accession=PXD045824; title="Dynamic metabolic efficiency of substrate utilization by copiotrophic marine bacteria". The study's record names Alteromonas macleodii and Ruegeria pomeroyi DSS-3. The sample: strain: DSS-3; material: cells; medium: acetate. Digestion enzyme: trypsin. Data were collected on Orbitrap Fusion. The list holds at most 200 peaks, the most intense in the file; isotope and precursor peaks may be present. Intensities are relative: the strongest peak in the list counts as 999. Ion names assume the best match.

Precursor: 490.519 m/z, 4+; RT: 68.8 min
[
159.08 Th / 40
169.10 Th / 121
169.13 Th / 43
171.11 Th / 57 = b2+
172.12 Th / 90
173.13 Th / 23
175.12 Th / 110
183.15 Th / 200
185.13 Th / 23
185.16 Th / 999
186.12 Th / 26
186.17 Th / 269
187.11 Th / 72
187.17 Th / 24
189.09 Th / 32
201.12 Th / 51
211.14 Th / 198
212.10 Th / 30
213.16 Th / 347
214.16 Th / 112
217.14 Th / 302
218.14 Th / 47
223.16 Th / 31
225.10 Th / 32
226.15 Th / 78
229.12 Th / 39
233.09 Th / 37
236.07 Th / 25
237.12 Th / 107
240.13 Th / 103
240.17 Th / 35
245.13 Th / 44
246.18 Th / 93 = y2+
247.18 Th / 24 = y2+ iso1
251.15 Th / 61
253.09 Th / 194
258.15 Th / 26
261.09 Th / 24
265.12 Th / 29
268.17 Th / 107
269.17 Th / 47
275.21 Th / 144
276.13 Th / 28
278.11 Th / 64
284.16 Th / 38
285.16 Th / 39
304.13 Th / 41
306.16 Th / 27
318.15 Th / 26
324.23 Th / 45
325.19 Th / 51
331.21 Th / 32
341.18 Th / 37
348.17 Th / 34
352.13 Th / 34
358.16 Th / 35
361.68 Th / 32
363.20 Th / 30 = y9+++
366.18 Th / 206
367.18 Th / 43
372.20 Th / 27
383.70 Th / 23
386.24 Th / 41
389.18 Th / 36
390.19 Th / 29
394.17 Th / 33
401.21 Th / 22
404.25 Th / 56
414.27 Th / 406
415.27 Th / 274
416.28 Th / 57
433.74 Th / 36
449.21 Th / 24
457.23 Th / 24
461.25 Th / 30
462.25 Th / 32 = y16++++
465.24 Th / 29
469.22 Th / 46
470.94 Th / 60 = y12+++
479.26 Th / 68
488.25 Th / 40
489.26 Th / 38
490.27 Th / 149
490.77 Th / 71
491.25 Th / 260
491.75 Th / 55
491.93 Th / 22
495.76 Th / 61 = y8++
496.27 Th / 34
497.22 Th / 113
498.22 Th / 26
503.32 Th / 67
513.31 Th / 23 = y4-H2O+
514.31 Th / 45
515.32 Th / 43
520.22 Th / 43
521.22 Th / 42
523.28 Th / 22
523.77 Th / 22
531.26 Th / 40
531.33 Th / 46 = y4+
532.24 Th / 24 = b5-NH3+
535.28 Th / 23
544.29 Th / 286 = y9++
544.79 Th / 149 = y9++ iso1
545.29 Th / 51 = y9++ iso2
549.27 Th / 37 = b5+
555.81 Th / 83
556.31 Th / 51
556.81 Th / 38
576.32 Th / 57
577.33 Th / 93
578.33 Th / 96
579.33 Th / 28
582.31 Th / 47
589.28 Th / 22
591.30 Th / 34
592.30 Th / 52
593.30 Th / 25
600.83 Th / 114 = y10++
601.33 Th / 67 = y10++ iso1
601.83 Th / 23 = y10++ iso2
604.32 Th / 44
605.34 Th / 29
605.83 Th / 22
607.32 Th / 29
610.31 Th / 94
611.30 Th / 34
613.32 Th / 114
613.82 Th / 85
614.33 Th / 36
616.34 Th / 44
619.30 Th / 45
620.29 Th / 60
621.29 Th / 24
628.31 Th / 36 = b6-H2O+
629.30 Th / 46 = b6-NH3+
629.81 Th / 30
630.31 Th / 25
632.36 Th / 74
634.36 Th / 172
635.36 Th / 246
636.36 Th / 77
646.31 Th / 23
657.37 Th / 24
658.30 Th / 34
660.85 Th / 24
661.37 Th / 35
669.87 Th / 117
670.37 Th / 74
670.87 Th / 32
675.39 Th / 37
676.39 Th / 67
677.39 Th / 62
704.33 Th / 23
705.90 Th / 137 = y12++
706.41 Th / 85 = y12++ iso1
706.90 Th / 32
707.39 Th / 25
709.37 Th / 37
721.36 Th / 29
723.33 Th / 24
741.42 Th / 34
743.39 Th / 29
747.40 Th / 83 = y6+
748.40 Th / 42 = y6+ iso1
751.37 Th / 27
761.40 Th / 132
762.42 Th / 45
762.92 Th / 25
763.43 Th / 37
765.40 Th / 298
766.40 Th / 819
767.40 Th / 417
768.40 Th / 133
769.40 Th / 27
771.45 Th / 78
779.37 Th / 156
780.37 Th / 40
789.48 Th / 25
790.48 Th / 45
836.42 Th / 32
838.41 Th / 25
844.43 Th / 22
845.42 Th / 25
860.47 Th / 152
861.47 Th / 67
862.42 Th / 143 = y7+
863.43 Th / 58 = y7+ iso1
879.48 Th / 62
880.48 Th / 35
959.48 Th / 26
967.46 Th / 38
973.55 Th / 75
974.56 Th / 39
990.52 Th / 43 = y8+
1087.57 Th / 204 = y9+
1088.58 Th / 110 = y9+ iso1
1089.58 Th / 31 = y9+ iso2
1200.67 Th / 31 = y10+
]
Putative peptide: LGTYNPLLPKDSEERVK
Posterior probability: 90%
Other possibilities: nothing close
Calculated mass: 1958.0473 Da
Cleavages seen: 10 of 16
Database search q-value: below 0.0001
From protein: Small ribosomal subunit protein bS16 (rpsP, Q5LNF2)
Protein positions: 37-53
Residues the ladder does not order: T3-N5, P6-L7, S12-E13, E14-R15, V16-K17
Further peaks fit a co-eluting peptide: MIDHIVEEVEKK, charge 3, m/z 490.59; its peaks: b2+ 245.13, y2+ 275.21, y3+ 404.25, b4+ 497.22, y4+ 503.32, b5+ 610.31, y5+ 632.36, b6+ 709.37, y6+ 761.40, b7+ 838.41, y7+ 860.47, b8+ 967.46, y8+ 973.55